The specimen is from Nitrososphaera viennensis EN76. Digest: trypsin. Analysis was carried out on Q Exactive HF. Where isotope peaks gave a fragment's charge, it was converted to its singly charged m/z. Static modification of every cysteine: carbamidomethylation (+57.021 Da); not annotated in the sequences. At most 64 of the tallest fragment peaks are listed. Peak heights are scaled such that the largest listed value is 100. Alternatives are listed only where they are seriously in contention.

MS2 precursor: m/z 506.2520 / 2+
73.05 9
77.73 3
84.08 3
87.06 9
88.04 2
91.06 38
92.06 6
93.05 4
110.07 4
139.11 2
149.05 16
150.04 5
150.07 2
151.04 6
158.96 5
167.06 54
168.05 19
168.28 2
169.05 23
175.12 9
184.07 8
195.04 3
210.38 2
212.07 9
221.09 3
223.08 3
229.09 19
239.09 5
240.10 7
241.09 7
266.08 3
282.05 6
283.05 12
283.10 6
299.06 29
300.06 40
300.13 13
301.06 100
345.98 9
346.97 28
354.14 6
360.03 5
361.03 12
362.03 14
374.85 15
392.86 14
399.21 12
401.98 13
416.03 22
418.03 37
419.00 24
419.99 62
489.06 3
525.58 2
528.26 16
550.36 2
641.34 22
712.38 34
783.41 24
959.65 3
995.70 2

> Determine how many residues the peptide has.
The peptide is 9 residues long.

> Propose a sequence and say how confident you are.
NNAAIESHR 99%

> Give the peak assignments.
a1 = 87.06 | imm. H = 110.07 | y1 = 175.12 | b2-NH3 = 212.07 | b2 = 229.09 | b3-NH3 = 283.10 | b3 = 300.13 | b4-NH3 = 354.14 | y3 = 399.21 | y4 = 528.26 | y5 = 641.34 | y6 = 712.38 | y7 = 783.41

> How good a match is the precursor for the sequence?
+0.1 ppm, based on a calculated m/z of 506.2520.

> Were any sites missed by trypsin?
None present.